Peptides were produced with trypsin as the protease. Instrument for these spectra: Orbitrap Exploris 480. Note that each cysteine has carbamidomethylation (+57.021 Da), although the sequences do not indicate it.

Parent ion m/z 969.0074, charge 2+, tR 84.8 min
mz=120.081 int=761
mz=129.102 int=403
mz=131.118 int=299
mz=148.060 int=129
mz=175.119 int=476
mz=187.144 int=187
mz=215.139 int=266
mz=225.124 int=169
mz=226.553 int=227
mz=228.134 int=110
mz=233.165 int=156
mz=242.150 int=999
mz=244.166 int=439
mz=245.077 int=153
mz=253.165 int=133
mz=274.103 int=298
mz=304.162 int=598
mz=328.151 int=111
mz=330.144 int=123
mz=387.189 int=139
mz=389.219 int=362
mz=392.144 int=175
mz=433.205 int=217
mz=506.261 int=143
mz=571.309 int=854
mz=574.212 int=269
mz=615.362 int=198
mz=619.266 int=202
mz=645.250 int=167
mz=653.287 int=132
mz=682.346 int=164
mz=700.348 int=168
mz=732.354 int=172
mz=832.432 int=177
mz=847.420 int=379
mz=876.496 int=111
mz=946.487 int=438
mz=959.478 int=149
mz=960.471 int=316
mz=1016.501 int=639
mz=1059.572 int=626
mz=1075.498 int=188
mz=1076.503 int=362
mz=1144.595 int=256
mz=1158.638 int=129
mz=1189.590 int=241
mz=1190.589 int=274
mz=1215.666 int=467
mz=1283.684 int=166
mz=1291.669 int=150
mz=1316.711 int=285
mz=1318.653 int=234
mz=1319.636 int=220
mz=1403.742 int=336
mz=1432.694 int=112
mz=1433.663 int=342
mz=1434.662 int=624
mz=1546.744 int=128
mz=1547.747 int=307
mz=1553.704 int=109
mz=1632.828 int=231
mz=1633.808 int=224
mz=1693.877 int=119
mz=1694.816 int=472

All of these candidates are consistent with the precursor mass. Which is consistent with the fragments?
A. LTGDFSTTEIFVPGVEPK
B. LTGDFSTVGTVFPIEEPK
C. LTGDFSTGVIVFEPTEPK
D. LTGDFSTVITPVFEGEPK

The peptide is LTGDFSTGVIVFEPTEPK (C).

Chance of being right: 90%
Identified fragments:
571.309 y5
120.081 imm. F
1059.572 y9
1215.666 y11
244.166 y2
946.487 y8
129.102 y1-H2O
847.420 y7
1403.742 y13
274.103 TGD internal
1316.711 y12
215.139 b2
187.144 a2
700.348 y6
682.346 y6-H2O
387.189 b4
1158.638 y10
328.151 EPT internal